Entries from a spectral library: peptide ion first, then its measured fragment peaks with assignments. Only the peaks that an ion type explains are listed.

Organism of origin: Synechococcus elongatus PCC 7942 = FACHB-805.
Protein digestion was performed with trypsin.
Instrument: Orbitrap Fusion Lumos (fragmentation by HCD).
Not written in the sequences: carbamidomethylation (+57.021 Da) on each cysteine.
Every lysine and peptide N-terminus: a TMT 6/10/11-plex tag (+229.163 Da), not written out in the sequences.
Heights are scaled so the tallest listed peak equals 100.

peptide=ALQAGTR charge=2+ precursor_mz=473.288
112.087	18	imm R-NH3
158.093	41	y(1)-NH3
175.119	80	y(1)
230.171	100	tag ion
259.140	18	y(2)-NH3
273.212	17	a(1)
301.207	21	b(1)
316.163	15	y(3)-NH3
387.199	9	y(4)-NH3
404.226	11	y(4)
414.291	33	b(2)
464.284	18	prec-H2O^2
532.286	11	y(5)
542.350	44	b(3)
613.388	25	b(4)
645.369	21	y(6)
670.409	29	b(5)
743.460	14	a(6)
771.461	10	b(6)
Match confidence: high, 99%

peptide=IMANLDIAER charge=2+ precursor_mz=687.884
112.087	6	imm R-NH3
158.092	11	y(1)-NH3
175.119	83	y(1)
201.087	10	int AE
229.118	5	int LD
230.170	100	tag ion
287.135	12	y(2)-NH3
315.259	40	a(1)
317.128	5	int MAN
343.161	5	int NLD
343.254	46	b(1)
358.172	14	y(3)-NH3
375.199	11	y(3)
414.198	5	int ANLD
474.294	27	b(2)
488.283	89	y(4)
545.332	18	b(3)
603.310	5	y(5)
659.375	36	b(4)
679.373	6	prec-NH3^2
716.394	5	y(6)
772.459	10	b(5)
830.437	10	y(7)
887.485	84	b(6)
901.474	18	y(8)
1000.569	10	b(7)
1032.514	49	y(9)
1071.605	8	b(8)
Match confidence: high, 99%

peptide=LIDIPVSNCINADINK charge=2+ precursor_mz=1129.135
230.171	39	tag ion
315.260	12	a(1)
343.255	26	b(1)
362.113	2	int SNC
376.276	10	y(1)
398.204	2	int PVSN
428.344	4	a(2)
456.339	10	b(2)
490.319	14	y(2)
558.234	3	int PVSNC
571.366	100	b(3)
603.403	17	y(3)
656.454	6	a(4)
684.450	29	b(4)
718.430	8	y(4)
781.503	5	b(5)
789.467	7	y(5)
880.571	5	b(6)
903.510	11	y(6)
967.602	2	b(7)
1016.598	3	y(7)
1120.627	3	prec-NH3^2
1176.623	4	y(8)
1241.679	2	b(9)
1290.670	3	y(9)
1377.701	7	y(10)
1476.770	2	y(11)
1555.812	2	y(12)-H2O
1556.799	4	y(12)-NH3
1573.820	20	y(12)
1654.863	3	b(13)
1686.907	4	y(13)
1801.931	3	y(14)
1915.021	2	y(15)
Match confidence: high, 99%